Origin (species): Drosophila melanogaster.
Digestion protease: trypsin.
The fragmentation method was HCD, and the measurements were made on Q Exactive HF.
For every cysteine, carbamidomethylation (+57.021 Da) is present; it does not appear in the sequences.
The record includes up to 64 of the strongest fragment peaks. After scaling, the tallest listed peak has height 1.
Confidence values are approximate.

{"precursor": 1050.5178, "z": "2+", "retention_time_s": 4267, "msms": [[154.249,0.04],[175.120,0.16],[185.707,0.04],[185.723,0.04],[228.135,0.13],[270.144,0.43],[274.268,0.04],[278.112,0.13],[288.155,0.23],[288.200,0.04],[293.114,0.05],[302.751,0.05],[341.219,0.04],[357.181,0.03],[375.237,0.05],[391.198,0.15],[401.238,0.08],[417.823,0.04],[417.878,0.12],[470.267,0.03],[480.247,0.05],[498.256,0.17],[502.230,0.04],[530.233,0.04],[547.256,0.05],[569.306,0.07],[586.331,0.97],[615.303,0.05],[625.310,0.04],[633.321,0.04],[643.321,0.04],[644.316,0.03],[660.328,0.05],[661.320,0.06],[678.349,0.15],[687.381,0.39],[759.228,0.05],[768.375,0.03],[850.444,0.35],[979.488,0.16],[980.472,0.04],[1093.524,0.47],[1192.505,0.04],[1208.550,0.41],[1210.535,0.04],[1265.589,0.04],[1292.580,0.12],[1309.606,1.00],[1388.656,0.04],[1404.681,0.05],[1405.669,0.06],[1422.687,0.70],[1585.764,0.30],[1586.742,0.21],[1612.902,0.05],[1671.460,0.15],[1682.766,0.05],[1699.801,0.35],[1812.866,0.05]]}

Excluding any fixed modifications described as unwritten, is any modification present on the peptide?
No reportable modification.

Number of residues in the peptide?
18 residues in total.

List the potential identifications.
SSILNYLTDNEYTPNSLR - 99%

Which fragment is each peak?
| m/z | ion |
|---|---|
| 175.120 | y1 |
| 228.135 | int LN |
| 270.144 | b3-18 |
| 278.112 | int NY |
| 288.155 | b3 |
| 288.200 | y2 |
| 293.114 | int EY |
| 341.219 | int ILN |
| 375.237 | y3 |
| 391.198 | int LNY |
| 401.238 | b4 |
| 498.256 | b5-17 |
| 547.256 | y9^2+ |
| 569.306 | y5-17 |
| 586.331 | y5 |
| 660.328 | b6-18 |
| 661.320 | b6-17 |
| 678.349 | b6 |
| 687.381 | y6 |
| 850.444 | y7 |
| 979.488 | y8 |
| 1093.524 | y9 |
| 1208.550 | y10 |
| 1292.580 | y11-17 |
| 1309.606 | y11 |
| 1404.681 | y12-18 |
| 1405.669 | y12-17 |
| 1422.687 | y12 |
| 1585.764 | y13 |
| 1682.766 | y14-17 |
| 1699.801 | y14 |
| 1812.866 | y15 |

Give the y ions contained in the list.
y1, y2, y3, y5, y6, y7, y8, y9, y10, y11, y12, y13, y14 and y15.

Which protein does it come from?
RE20510p (tmn, Q8I0D4), residues 586 to 603 (not unique: other genes encoding it, 1).

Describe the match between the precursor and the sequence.
The computed m/z is 1050.5158; the error is therefore +1.9 ppm.

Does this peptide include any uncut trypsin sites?
Missed sites: 0.